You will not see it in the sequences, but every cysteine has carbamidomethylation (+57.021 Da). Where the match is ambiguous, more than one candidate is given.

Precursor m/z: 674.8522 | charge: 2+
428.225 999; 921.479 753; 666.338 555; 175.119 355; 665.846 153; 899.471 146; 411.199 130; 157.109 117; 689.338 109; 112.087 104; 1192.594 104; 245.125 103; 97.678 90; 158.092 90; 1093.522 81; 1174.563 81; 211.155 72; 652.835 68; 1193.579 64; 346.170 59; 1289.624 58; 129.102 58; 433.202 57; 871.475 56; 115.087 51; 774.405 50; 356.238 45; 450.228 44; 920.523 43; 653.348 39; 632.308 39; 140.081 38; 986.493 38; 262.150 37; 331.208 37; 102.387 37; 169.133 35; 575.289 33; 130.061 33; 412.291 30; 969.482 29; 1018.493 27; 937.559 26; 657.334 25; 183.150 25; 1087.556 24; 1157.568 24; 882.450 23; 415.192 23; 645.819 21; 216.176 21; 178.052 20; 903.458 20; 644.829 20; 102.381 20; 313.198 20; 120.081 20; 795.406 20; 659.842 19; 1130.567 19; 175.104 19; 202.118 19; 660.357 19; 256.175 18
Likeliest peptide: RVGDFGGPISTSR [99%]
Mods: none | Monoisotopic mass: 1347.6895 Da | Bond coverage: 11 of 12 | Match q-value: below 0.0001 | Protein: Uncharacterized protein (LtaPh_2214500, A0A640KHV4) | Order not fixed by the main ion series: P8-I9
Peak assignments: 112.087 imm. R-NH3; 120.081 imm. F; 157.109 y1-H2O+; 158.092 y1-NH3+; 175.119 y1+; 245.125 y2-NH3+; 256.175 b2+; 262.150 y2+; 313.198 b3+; 346.170 y3-NH3+; 411.199 b4-NH3+; 428.225 b4+; 433.202 y4-NH3+; 450.228 y4+; 575.289 b5+; 632.308 b6+; 660.357 y6+; 665.846 prec-H2O++; 666.338 prec-NH3++; 689.338 b7+; 774.405 y8+; 871.475 a9+; 882.450 b9-NH3+; 899.471 b9+; 903.458 y9-H2O+; 921.479 y9+; 969.482 b10-NH3+; 986.493 b10+; 1018.493 y10-H2O+; 1087.556 b11+; 1093.522 y11+; 1157.568 b12-NH3+; 1174.563 b12+; 1192.594 y12+

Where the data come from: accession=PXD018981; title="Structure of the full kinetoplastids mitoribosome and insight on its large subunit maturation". Organisms in this study: Leishmania tarentolae and Trypanosoma cruzi cruzi. Protease for the digest: trypsin. Instrument and fragmentation method: Q Exactive, HCD.